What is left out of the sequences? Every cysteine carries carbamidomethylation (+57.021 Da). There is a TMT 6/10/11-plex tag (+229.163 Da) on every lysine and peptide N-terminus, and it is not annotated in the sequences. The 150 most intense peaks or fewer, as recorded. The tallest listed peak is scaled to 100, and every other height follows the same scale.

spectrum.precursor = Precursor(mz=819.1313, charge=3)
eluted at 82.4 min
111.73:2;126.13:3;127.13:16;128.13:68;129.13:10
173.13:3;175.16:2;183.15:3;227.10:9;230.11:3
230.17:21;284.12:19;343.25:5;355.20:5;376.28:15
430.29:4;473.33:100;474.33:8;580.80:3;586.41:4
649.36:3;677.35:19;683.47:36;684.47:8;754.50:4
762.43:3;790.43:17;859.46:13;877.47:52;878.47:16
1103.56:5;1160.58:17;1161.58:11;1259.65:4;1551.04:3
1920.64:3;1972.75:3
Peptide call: ISSCLSPEGVLTVEAPLPK
Estimated probability: 99%
Lower-ranked matches: -
Modified residues: only the fixed ones | Explained intensity: 94% | Cleavages seen: 13 of 18 | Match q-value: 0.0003 | Protein match: Heat shock protein beta-1 (hspb1, A4VAK4)
Interpreted peaks:
473.33,y(2)
128.13,reporter ion
877.47,b(6)
683.47,y(4)
230.17,intact tag
677.35,b(4)
284.12,internal PEG
790.43,b(5)
1160.58,b(9)
878.47,b(6) 13C
127.13,reporter ion
376.28,y(1)
859.46,b(6)-H2O
1161.58,b(9) 13C
129.13,reporter ion
227.10,internal PE
474.33,y(2) 13C
684.47,y(4) 13C
1103.56,b(8)
343.25,b(1)
1259.65,b(10)
754.50,y(5)
430.29,b(2)
586.41,y(3)
126.13,reporter ion
762.43,a(5)
649.36,a(4)

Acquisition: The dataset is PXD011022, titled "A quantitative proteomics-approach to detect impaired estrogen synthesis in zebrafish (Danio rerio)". The sample under study is from Danio rerio. Sample conditions: material: liver; time: 21 days exposure. Digested with trypsin. Mass spectrometer: Q Exactive.